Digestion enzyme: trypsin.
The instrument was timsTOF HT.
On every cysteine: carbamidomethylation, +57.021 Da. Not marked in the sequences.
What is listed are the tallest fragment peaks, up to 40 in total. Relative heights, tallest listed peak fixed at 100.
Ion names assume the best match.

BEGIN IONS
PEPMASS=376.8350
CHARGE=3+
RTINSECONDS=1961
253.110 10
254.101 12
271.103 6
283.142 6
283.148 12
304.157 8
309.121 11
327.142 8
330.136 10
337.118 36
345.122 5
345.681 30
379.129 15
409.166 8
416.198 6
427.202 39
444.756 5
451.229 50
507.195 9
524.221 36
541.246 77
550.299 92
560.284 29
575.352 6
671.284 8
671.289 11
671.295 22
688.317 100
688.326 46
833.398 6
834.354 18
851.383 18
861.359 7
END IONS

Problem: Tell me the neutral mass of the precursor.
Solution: 1127.483 Da, which is the difference m/z − 1.00728 multiplied by 3.

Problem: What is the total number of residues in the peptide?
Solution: Length: 8 residues.

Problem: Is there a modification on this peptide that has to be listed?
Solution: No, none to report.

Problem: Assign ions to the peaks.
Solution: 427.202 = y3, 541.246 = y4, 688.317 = y5, 851.383 = y6, 524.221 = y4-NH3, 671.289 = y5-NH3, 834.354 = y6-NH3

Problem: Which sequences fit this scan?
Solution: NYYFNHDR - very high, 99%

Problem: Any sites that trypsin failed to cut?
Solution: There are none.

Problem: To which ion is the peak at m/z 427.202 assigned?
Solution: That's y3 at m/z 427.202, in other words the last 3 residues (HDR), charge 1+.

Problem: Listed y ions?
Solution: y3, y4, y5 and y6.